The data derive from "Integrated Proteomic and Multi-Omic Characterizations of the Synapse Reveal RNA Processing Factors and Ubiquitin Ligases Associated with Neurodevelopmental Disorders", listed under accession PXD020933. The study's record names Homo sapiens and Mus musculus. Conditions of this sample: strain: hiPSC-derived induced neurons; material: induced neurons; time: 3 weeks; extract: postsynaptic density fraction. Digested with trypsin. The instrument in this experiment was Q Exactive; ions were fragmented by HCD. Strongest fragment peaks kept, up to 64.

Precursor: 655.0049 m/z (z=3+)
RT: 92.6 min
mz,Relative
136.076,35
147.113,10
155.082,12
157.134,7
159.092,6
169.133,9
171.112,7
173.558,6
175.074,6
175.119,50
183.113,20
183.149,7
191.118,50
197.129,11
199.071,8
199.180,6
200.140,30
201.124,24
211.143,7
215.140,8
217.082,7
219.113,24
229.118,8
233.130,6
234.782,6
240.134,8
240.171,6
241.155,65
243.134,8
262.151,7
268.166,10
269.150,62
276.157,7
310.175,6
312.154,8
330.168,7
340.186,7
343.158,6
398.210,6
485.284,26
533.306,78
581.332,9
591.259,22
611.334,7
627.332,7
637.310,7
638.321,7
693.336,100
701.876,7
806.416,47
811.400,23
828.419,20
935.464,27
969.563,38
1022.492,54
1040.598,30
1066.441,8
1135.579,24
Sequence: AFLDNPGILSELC[+57.0215]GTLSR
Confidence: 99%
Also possible: none found
PTMs: carbamidomethylation on C13; Molecular formula: C85H139N23O28S; Precursor mass error: +2.4 ppm; Explained intensity: 58%; Bonds covered: 10 of 17; From protein: Armadillo repeat-containing protein 6 (ARMC6, Q6NXE6); Location: 285-302; Organism: Homo sapiens; Neutral mass: 1961.993 Da; Order taken from the database: A1-F2, L3-N5, P6-I8, G14-L16
Identified fragments: 155.082 is int(PG); 171.112 is int(GI); 175.119 is y1; 183.113 is int(LS-H2O); 191.118 is a2; 197.129 is int(TL-H2O); 199.071 is int(SE-H2O); 201.124 is int(LS); 215.140 is int(TL); 217.082 is int(SE); 219.113 is b2; 229.118 is int(LD); 243.134 is int(EL); 262.151 is y2; 268.166 is int(PGI); 312.154 is int(LSE-H2O); 330.168 is int(LSE); 533.306 is y5; 693.336 is y6; 701.876 is y13++; 806.416 is y7; 811.400 is b8-NH3; 828.419 is b8; 935.464 is y8; 1022.492 is y9; 1135.579 is y10